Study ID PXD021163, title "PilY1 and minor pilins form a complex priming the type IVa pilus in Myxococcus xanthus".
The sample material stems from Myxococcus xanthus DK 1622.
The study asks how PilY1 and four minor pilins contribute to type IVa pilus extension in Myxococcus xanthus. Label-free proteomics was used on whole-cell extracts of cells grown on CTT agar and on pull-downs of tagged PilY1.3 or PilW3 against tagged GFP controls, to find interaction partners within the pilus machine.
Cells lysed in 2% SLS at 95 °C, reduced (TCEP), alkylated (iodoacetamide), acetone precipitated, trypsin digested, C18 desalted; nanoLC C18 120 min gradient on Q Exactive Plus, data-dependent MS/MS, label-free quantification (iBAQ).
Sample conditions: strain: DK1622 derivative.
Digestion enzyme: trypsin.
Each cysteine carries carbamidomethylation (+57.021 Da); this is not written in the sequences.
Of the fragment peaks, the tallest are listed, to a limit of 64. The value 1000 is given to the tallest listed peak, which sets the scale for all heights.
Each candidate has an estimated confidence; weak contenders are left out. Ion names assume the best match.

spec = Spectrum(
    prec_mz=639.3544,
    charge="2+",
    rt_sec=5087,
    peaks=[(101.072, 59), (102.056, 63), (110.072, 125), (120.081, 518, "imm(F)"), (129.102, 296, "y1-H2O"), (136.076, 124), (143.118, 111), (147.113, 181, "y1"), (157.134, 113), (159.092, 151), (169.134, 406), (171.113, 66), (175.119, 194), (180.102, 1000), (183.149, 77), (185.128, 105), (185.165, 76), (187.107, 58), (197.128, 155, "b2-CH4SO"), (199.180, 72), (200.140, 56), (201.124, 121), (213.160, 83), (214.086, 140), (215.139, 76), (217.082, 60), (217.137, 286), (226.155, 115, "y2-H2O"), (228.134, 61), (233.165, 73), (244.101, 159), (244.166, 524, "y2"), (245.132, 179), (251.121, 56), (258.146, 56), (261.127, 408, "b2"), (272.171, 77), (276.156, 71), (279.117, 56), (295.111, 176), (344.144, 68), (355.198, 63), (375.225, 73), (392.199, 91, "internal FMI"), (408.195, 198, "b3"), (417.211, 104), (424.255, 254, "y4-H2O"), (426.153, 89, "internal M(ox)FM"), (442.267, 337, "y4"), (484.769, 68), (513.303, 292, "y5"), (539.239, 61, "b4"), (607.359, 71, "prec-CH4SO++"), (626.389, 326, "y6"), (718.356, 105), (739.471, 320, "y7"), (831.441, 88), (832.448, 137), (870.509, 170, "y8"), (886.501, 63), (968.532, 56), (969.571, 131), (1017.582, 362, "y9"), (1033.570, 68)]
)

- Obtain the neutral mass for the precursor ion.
  1276.694 Da = 2 × (m/z − 1.00728).

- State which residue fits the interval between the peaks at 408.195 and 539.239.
  The gap equals 131.044 and corresponds to methionine (M), which has a residue mass of 131.040.

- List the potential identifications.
  LM(ox)FMILAPTPK
Assignment confidence: 99%

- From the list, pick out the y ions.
  y1, y2, y4, y5, y6, y7, y8 and y9.

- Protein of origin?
  Translation initiation factor IF-3 (infC, Q1DES4), residues 170 to 180.

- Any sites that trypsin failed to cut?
  None were missed.

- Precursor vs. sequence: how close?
  Referenced to the computed m/z of 639.3534, the error is +1.5 ppm.